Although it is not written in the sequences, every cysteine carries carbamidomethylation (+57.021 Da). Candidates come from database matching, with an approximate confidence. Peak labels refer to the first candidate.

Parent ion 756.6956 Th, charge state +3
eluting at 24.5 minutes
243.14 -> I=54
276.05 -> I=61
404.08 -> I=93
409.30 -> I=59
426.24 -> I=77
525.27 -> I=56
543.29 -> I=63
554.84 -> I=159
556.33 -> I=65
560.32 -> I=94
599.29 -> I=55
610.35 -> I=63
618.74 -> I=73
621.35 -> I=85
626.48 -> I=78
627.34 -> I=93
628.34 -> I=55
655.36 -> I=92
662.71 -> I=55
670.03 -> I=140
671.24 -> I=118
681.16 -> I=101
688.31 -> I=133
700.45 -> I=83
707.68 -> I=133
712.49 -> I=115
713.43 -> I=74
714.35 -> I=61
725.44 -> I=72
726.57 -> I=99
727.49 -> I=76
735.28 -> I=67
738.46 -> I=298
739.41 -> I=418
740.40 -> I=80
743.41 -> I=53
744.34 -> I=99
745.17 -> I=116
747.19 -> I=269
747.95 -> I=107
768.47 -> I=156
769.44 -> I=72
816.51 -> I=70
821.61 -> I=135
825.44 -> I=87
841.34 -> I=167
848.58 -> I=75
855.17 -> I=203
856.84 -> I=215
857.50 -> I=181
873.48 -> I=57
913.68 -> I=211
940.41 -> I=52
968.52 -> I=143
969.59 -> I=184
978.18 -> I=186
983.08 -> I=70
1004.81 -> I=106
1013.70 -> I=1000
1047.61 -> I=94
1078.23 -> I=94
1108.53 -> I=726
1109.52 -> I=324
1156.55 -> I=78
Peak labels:
- 560.32: y4
- 688.31: y5 +Q
- 816.51: y6 +Q
- 700.45: y11²⁺
- 821.61: y13²⁺ +EI
- 856.84: y14²⁺ +A
- 913.68: y15²⁺ +L
- 978.18: y16²⁺ +E
- 1013.70: y17²⁺ +A
- 1078.23: y18²⁺ +E
- 243.14: b2 +LE
- 556.33: b5 +AEL
- 627.34: b6 +A
- 855.17: b15²⁺
- 983.08: b17²⁺ +QQ
- 1047.61: b18²⁺ +E
- 543.29: y4-NH3
- 738.46: b7-H2O
- 599.29: a6
Peptide matches: {"LEAELAEIHSETEQQQQER": 0.99}
Modified residues: none | Molecular formula: C93H150N28O38 | Share of listed intensity explained: 36% | Bonds covered: 12 of 18 | Order taken from the database: E7-I8, H9-E13

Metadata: Sampled organism(s): Rattus norvegicus. The sample: strain: Brown Norway; material: retina. Proteins were cut into peptides with trypsin. Acquisition was done on LTQ Orbitrap Velos. Fragment masses are of low resolution, good to about 0.5 m/z.